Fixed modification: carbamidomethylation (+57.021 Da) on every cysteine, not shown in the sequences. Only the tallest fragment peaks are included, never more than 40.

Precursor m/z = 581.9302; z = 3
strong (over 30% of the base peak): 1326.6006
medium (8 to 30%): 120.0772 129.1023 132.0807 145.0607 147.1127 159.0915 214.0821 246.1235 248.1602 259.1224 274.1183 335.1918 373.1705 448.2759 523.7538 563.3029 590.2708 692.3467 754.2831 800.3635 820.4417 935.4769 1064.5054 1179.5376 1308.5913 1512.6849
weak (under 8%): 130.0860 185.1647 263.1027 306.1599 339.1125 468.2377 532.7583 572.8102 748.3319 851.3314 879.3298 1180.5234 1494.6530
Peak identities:
129.1023 → y_1-H2O
130.0860 → y_1-NH3
145.0607 → b_2
147.1127 → y_1
214.0821 → b_3-H2O
246.1235 → int. SW-CO
248.1602 → y_2
263.1027 → int. FD
274.1183 → int. SW
335.1918 → y_3
373.1705 → int. EDK
448.2759 → y_4
468.2377 → y_8²⁺
523.7538 → y_9-H2O²⁺
532.7583 → y_9²⁺
563.3029 → y_5
590.2708 → y_10²⁺
692.3467 → y_6
748.3319 → y_12-NH3²⁺
800.3635 → y_13²⁺
820.4417 → y_7
1064.5054 → y_9
1179.5376 → y_10
1308.5913 → y_11-H2O
1326.6006 → y_11
1512.6849 → y_12
Top hit: GSSWFDEDKEDLSTK, very high
Molecular formula: C75H110N18O30
Calculated monoisotopic mass: 1742.7635 Da
Bonds covered: 13 of 14
From protein: Pre-mRNA-splicing factor CWC24 (SMACR_05398, A0A8S8ZJ01)
Residues: 134-148
Taxon: Sordaria macrospora
Observed mass: 1742.769 Da

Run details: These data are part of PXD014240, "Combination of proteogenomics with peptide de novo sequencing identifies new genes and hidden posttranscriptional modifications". Source organism: Sordaria macrospora. Proteins were subjected to digestion with trypsin.